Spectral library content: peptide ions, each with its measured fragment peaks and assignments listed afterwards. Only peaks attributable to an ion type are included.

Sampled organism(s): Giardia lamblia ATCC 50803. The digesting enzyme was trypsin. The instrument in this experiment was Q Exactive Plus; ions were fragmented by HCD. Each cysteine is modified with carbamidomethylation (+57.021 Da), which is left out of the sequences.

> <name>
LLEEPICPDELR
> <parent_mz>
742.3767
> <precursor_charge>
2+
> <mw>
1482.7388
133.043(9.9) (immonium C(cam)); 175.119(17.9) (y1); 183.149(16.0) (int(PI-CO)); 199.180(74.4) (a2); 211.144(11.4) (int(PI))
215.139(10.2) (int(LE-CO)); 227.175(60.5) (b2); 231.097(6.4) (int(EE-CO)); 241.081(8.0) (int(EE-H2O)); 243.133(17.2) (int(LE))
259.092(19.4) (int(EE)); 288.203(13.3) (y2); 356.218(22.0) (b3); 371.172(5.7) (int(PIC)); 372.177(11.7) (int(LEE))
395.181(5.0) (y6²⁺); 417.247(8.9) (y3); 457.265(4.7) (a4); 485.260(8.9) (b4); 500.250(37.0) (y8²⁺)
629.326(37.1) (y5); 789.353(30.6) (y6); 902.441(10.4) (y7); 999.492(100.0) (y8); 1110.529(6.4) (y9-H2O)
1128.534(16.1) (y9); 1239.557(5.8) (y10-H2O); 1257.583(23.1) (y10)
ID confidence: 99%

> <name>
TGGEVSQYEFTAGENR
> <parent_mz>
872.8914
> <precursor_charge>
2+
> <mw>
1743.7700
136.076(21.7) (immonium Y); 159.076(21.2) (b2); 175.119(22.7) (y1); 187.071(19.3) (int(GE)); 216.098(30.7) (b3)
244.093(8.3) (int(EN)); 286.140(16.8) (int(GEV)); 289.162(18.1) (y2); 315.166(7.9) (int(VSQ)); 317.145(13.4) (a4)
327.130(23.0) (b4-H2O); 345.140(75.2) (b4); 416.214(15.7) (a5); 426.197(13.3) (b5-H2O); 444.208(25.0) (b5)
475.225(21.9) (y4); 546.263(21.7) (y5); 647.314(30.6) (y6); 794.383(35.4) (y7); 923.419(46.0) (y8)
1086.488(69.0) (y9); 1214.549(26.6) (y10); 1301.576(100.0) (y11); 1400.657(18.5) (y12)
ID confidence: 99%